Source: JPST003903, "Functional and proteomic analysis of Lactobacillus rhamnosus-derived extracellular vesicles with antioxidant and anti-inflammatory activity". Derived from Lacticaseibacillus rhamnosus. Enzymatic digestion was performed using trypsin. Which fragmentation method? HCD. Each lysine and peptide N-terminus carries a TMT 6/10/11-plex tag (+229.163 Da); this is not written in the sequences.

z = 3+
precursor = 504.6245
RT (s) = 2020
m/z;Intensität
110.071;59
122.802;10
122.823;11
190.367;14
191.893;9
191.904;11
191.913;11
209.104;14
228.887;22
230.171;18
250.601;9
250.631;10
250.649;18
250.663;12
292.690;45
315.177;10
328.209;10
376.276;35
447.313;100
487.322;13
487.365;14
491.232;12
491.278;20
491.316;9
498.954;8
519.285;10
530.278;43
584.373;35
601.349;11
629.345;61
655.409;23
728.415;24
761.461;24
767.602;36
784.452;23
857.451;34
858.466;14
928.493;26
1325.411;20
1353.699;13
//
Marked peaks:
ion	m/z
immonium H	110.071
int(AH)	209.104
intact tag	230.171
y(3) 2+	292.690
y(4) 2+	328.209
y(1)	376.276
y(2)	447.313
precursor-NH3 3+	498.954
b(3)	530.278
y(3)	584.373
a(4)	601.349
b(4)	629.345
y(4)	655.409
b(5)	728.415
y(5)	784.452
b(6)	857.451
b(7)	928.493
Proposed peptide: DGQVVEAHAK
Confidence: firm
Next best: n/a
Mods: only the fixed ones
Monoisotopic mass: 1510.8509 Da
Bonds covered: 7 of 9
Source protein: Aminopeptidase (E6L36_09545, A0A508YU58)
Position in protein: 289-298
Order taken from the database: D1-Q3